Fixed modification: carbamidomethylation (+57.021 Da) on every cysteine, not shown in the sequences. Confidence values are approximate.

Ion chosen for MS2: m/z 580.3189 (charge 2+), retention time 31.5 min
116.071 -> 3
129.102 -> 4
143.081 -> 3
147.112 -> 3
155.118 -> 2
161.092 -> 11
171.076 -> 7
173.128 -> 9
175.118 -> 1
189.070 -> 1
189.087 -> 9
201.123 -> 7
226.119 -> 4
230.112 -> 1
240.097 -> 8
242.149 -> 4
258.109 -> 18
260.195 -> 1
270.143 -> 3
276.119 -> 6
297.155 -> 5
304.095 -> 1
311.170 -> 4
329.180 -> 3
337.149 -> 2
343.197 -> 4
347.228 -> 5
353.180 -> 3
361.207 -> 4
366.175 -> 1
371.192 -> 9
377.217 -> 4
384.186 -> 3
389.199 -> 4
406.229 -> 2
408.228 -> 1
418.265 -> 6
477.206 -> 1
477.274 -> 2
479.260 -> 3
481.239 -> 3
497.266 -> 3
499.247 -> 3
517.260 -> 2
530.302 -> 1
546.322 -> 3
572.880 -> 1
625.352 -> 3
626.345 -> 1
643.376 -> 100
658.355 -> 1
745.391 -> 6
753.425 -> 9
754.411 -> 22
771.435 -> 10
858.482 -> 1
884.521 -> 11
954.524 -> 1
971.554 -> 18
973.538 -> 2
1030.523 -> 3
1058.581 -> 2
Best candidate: TSSLQPQASLK [99%]
Calculated monoisotopic mass: 1158.6245 Da
Precursor mass error: -1.0 ppm
Matched intensity: 83%
Cleavages seen: 10 of 10
From protein: RNA polymerase II-associated protein 3 (RPAP3, Q9H6T3)
Residues the ladder does not order: none
Ion assignments:
116.071 -> 3 = none
129.102 -> 4 = y1-H2O
143.081 -> 3 = none
147.112 -> 3 = y1
155.118 -> 2 = none
161.092 -> 11 = a2
171.076 -> 7 = b2-H2O
173.128 -> 9 = int. SL-CO
175.118 -> 1 = none
189.070 -> 1 = none
189.087 -> 9 = b2
201.123 -> 7 = int. SL
226.119 -> 4 = int. QP
230.112 -> 1 = none
240.097 -> 8 = none
242.149 -> 4 = int. LQ
258.109 -> 18 = b3-H2O
260.195 -> 1 = y2
270.143 -> 3 = none
276.119 -> 6 = b3
297.155 -> 5 = int. PQA
304.095 -> 1 = none
311.170 -> 4 = int. SLQ-H2O
329.180 -> 3 = int. SLQ
337.149 -> 2 = none
343.197 -> 4 = none
347.228 -> 5 = y3
353.180 -> 3 = none
361.207 -> 4 = a4
366.175 -> 1 = none
371.192 -> 9 = b4-H2O
377.217 -> 4 = y7-H2O^2
384.186 -> 3 = int. PQAS
389.199 -> 4 = b4
406.229 -> 2 = none
408.228 -> 1 = none
418.265 -> 6 = y4
477.206 -> 1 = none
477.274 -> 2 = y9-H2O^2
479.260 -> 3 = none
481.239 -> 3 = none
497.266 -> 3 = none
499.247 -> 3 = b5-H2O
517.260 -> 2 = b5
530.302 -> 1 = none
546.322 -> 3 = y5
572.880 -> 1 = none
625.352 -> 3 = none
626.345 -> 1 = y6-NH3
643.376 -> 100 = y6
658.355 -> 1 = none
745.391 -> 6 = none
753.425 -> 9 = y7-H2O
754.411 -> 22 = y7-NH3
771.435 -> 10 = y7
858.482 -> 1 = none
884.521 -> 11 = y8
954.524 -> 1 = y9-NH3
971.554 -> 18 = y9
973.538 -> 2 = none
1030.523 -> 3 = none
1058.581 -> 2 = y10

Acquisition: This sample is of Homo sapiens origin. Fragmentation mode: HCD.